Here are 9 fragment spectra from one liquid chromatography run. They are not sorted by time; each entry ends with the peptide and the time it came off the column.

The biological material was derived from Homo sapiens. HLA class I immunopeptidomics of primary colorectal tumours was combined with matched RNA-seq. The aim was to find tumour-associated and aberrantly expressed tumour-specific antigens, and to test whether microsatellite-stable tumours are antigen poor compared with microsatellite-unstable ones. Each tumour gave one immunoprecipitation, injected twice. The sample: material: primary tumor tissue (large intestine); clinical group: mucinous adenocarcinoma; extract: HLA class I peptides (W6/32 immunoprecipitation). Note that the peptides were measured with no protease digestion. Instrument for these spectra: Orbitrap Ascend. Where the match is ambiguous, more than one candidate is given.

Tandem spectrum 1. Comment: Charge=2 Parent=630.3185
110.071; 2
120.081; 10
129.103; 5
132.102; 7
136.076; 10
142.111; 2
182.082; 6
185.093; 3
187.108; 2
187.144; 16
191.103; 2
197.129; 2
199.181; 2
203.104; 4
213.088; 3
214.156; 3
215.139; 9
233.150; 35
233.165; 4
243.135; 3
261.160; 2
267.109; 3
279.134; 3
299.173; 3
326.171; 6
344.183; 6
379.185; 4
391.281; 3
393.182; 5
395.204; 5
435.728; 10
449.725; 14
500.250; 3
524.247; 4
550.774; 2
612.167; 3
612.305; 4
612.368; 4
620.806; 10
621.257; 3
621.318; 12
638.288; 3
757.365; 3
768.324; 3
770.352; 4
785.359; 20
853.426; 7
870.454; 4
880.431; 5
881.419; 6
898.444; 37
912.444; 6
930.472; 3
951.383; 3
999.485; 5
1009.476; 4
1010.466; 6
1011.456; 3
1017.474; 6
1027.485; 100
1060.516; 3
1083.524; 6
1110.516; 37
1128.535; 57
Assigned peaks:
m/z 132.102: y1 +I
m/z 233.150: y2 +T
m/z 395.204: b3 +KEH
m/z 524.247: b4 +E
m/z 638.288: b5 +N
m/z 785.359: b6 +F
m/z 393.182: b6++
m/z 898.444: b7 +L
m/z 449.725: b7++
m/z 1027.485: b8 +E
m/z 1128.535: b9 +T
m/z 215.139: y2-H2O
m/z 344.183: y3-H2O
m/z 880.431: b7-H2O
m/z 881.419: b7-NH3
m/z 1009.476: b8-H2O
m/z 1010.466: b8-NH3
m/z 1110.516: b9-H2O
m/z 757.365: a6
m/z 870.454: a7
m/z 999.485: a8
m/z 621.318: precursor-H2O++
m/z 233.165: int. FL-CO
m/z 243.135: int. LE
m/z 261.160: int. FL
m/z 267.109: int. EH
m/z 110.071: imm. H
m/z 120.081: imm. F
Putative IDs:
1. KEHENFLETI	99%
Retention time: 75.2 min

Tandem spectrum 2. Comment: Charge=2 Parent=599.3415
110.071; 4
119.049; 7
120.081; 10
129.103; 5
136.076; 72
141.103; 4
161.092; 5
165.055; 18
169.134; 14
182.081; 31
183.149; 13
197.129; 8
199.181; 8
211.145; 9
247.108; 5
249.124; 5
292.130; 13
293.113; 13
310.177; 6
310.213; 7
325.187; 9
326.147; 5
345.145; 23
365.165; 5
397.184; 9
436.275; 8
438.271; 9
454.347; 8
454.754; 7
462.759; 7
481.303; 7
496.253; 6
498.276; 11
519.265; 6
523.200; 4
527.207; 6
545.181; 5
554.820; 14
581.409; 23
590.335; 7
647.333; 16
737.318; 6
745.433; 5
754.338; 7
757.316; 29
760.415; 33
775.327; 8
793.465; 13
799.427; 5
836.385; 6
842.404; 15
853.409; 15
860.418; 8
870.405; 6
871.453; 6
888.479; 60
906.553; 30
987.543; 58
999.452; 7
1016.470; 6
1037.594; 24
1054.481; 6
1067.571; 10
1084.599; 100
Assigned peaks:
m/z 161.092: y2 +AA
m/z 292.130: y3 +M
m/z 647.333: y6 +QRA
m/z 760.415: y7 +L
m/z 888.479: y8 +Q
m/z 987.543: y9 +V
m/z 1084.599: y10 +P
m/z 211.145: b2 +LP
m/z 310.213: b3 +V
m/z 438.271: b4 +Q
m/z 906.553: b8
m/z 1037.594: b9 +M
m/z 554.820: b10++ +A
m/z 871.453: y8-NH3
m/z 1067.571: y10-NH3
m/z 183.149: a2
m/z 590.335: precursor-H2O++
m/z 169.134: int. PV-CO
m/z 197.129: int. PV
m/z 325.187: int. PVQ
Putative IDs:
1. LPVQLQRAMAA	99%
Retention time: 73.0 min

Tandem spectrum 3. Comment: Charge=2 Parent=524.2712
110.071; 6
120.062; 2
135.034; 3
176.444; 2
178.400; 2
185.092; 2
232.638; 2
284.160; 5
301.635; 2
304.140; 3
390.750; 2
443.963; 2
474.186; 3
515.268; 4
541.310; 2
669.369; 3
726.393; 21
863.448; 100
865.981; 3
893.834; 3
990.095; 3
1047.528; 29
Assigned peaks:
m/z 284.160: y3 +PPA
m/z 541.310: y5 +TR
m/z 669.369: y6 +Q
m/z 726.393: y7 +G
m/z 863.448: y8 +H
m/z 185.092: b2 +SP
m/z 304.140: b3-H2O
m/z 515.268: precursor-H2O++
m/z 1047.528: precursor
m/z 110.071: imm. H
Putative IDs:
1. SPHGQTRPPA	99%
Retention time: 10.6 min

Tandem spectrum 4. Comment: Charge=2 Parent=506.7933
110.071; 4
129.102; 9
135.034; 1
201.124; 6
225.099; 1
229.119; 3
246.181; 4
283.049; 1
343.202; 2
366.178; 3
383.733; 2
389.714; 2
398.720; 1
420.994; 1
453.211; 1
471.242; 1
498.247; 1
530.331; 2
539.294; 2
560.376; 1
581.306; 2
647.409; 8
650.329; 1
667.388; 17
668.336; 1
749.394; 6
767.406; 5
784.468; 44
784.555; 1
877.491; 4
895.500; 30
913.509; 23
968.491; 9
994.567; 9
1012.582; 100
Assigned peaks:
m/z 246.181: y2 +KV
m/z 560.376: y5 +KSV
m/z 647.409: y6 +S
m/z 784.468: y7 +H
m/z 913.509: y8 +E
m/z 229.119: b2 +VE
m/z 366.178: b3 +H
m/z 453.211: b4 +S
m/z 581.306: b5 +K
m/z 668.336: b6 +S
m/z 767.406: b7 +V
m/z 895.500: b8 +K
m/z 383.733: y7-H2O++
m/z 650.329: b6-H2O
m/z 749.394: b7-H2O
m/z 877.491: b8-H2O
m/z 201.124: a2
m/z 1012.582: precursor
m/z 225.099: int. HS
m/z 110.071: imm. H
Putative IDs:
1. VEHSKSVKV	99%
Retention time: 12.0 min

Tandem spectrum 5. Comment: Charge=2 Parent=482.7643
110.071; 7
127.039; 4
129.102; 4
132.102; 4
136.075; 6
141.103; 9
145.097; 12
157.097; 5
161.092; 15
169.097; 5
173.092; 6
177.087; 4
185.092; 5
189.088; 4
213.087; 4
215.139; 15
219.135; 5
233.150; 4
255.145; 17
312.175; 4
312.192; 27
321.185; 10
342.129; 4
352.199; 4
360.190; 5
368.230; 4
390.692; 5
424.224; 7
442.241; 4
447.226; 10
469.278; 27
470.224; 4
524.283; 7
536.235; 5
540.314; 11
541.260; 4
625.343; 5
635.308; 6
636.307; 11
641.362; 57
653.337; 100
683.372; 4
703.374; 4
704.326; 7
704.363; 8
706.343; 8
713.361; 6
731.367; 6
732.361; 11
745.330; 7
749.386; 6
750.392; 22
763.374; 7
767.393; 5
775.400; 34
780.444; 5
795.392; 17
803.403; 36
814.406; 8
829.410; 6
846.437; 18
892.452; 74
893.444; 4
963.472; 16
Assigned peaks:
m/z 215.139: y2 +PV
m/z 312.192: y3 +P
m/z 780.444: y7
m/z 185.092: b2 +SP
m/z 442.241: b4 +TR
m/z 653.337: b6 +PN
m/z 750.392: b7 +P
m/z 424.224: b8++ +P
m/z 636.307: b6-NH3
m/z 157.097: a2
m/z 625.343: a6
Putative IDs:
1. SPTRPNPPV	99%
Retention time: 32.3 min

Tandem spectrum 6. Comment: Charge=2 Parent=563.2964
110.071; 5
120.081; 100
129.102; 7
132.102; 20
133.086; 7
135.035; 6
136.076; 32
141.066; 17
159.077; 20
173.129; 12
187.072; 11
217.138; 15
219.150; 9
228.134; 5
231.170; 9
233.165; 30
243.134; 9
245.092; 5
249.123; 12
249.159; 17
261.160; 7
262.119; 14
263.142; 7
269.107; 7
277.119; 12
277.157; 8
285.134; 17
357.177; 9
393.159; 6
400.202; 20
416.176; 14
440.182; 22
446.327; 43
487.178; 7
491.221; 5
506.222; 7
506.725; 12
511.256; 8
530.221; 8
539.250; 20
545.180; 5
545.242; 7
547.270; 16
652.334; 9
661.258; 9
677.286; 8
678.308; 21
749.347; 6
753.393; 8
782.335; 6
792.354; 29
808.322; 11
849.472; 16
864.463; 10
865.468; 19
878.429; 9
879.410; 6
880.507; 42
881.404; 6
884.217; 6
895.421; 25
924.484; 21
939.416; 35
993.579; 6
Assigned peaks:
m/z 132.102: y1 +I
m/z 231.170: y2 +V
m/z 849.472: y7
m/z 277.119: b2 +FE
m/z 440.182: b3 +Y
m/z 539.250: b4 +V
m/z 652.334: b5 +I
m/z 895.421: b7 +NE
m/z 749.347: b6-NH3
m/z 249.123: a2
m/z 511.256: a4
m/z 357.177: int. INE
m/z 120.081: imm. F
m/z 136.076: imm. Y
Putative IDs:
1. FEYVINEVI	99%
Probable co-eluting peptide: GEFNMFHMI (2+), giving b2 187.072, y2 263.142, y3 400.202, y4 547.270, y5 678.308, y6 792.354, y7 939.416
Retention time: 112.7 min

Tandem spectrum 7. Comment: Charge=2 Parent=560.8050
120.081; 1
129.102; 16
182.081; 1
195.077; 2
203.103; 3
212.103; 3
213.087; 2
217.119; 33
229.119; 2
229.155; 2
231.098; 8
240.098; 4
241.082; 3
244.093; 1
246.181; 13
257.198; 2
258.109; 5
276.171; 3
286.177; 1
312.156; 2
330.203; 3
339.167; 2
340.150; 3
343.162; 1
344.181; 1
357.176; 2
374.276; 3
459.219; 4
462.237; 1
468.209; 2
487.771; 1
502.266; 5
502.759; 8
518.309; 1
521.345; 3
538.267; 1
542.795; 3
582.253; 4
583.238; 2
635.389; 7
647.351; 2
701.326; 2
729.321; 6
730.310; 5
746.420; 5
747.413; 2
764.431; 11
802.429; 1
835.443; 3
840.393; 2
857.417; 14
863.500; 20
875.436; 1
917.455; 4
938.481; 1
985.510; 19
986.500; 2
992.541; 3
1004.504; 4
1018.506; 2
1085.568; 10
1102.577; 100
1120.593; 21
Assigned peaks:
m/z 246.181: y2 +KV
m/z 374.276: y3 +K
m/z 521.345: y4 +F
m/z 635.389: y5 +N
m/z 764.431: y6 +E
m/z 863.500: y7 +V
m/z 992.541: y8 +E
m/z 258.109: b2 +QE
m/z 357.176: b3 +V
m/z 502.266: b8++
m/z 229.155: y2-NH3
m/z 746.420: y6-H2O
m/z 487.771: y8-H2O++
m/z 240.098: b2-H2O
m/z 241.082: b2-NH3
m/z 339.167: b3-H2O
m/z 340.150: b3-NH3
m/z 468.209: b4-H2O
m/z 582.253: b5-H2O
m/z 583.238: b5-NH3
m/z 729.321: b6-H2O
m/z 730.310: b6-NH3
m/z 857.417: b7-H2O
m/z 985.510: b8-H2O
m/z 986.500: b8-NH3
m/z 343.162: int. VEN
m/z 518.309: int. NFKK
m/z 120.081: imm. F
Putative IDs:
1. QEVENFKKV	99%
Retention time: 33.5 min

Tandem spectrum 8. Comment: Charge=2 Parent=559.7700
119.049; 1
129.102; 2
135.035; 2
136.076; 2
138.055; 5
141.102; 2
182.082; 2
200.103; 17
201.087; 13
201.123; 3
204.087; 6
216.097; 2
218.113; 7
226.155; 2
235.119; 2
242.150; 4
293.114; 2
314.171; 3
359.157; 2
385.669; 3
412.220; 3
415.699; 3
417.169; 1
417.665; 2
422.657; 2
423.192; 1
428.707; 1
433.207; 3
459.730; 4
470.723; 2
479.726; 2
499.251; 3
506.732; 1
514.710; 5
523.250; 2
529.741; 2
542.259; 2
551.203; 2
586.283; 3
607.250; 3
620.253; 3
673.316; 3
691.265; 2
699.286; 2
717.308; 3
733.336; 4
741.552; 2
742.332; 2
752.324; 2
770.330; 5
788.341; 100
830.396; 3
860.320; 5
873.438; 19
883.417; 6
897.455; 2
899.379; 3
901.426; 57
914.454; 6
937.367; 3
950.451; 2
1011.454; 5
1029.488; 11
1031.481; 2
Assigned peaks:
m/z 218.113: y2 +QA
m/z 950.451: y9
m/z 412.220: b4
m/z 499.251: b5 +S
m/z 586.283: b6 +S
m/z 673.316: b7 +S
m/z 788.341: b8 +D
m/z 901.426: b9 +L
m/z 1029.488: b10 +Q
m/z 200.103: y2-H2O
m/z 201.087: y2-NH3
m/z 314.171: y3-NH3
m/z 770.330: b8-H2O
m/z 385.669: b8-H2O++
m/z 883.417: b9-H2O
m/z 506.732: b10-NH3++
m/z 141.102: a2
m/z 873.438: a9
m/z 226.155: int. PK
m/z 242.150: int. LQ
Putative IDs:
1. APKDSSSDLQA	99%
Retention time: 22.1 min

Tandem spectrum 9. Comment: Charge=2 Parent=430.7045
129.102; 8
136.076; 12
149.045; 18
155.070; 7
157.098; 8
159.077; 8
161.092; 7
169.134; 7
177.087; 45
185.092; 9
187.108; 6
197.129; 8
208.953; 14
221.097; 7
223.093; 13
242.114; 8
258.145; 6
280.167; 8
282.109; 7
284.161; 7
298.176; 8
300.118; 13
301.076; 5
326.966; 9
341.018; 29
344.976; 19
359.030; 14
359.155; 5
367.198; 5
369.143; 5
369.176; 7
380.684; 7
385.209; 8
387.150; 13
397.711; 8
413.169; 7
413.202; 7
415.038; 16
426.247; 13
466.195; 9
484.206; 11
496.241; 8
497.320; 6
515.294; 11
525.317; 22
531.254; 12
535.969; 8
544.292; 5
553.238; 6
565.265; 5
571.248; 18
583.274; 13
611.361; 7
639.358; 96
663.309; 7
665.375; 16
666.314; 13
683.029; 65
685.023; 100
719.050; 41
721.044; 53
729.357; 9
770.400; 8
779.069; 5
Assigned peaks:
m/z 177.087: y2 +SA
m/z 185.092: b2 +SP
m/z 300.118: b3 +D
m/z 387.150: b4 +S
m/z 484.206: b5 +P
m/z 583.274: b6 +V
m/z 159.077: y2-H2O
m/z 282.109: b3-H2O
m/z 369.143: b4-H2O
m/z 466.195: b5-H2O
m/z 565.265: b6-H2O
m/z 666.314: b7-H2O
m/z 157.098: a2
m/z 359.155: a4
Putative IDs:
1. SPDSPVTSA	99%
Retention time: 28.6 min